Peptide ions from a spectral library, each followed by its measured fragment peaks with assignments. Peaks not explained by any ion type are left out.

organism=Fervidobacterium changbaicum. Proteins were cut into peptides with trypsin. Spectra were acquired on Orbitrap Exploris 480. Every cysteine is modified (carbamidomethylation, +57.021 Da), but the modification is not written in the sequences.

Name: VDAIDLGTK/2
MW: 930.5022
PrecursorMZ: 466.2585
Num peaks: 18
129.102 50 y1-H2O
130.086 18 y1-NH3
147.113 43 y1
187.108 56 a2
201.123 19 y4-NH3²⁺
215.103 78 b2
248.161 17 y2
254.151 16 int LGT-H2O
272.162 16 int LGT
286.140 19 b3
300.155 22 int DAI
305.182 35 y3
415.181 11 int DAID
418.266 54 y4
533.293 56 y5
646.375 27 y6
814.438 19 y8-H2O
832.441 100 y8
Posterior probability: 0.99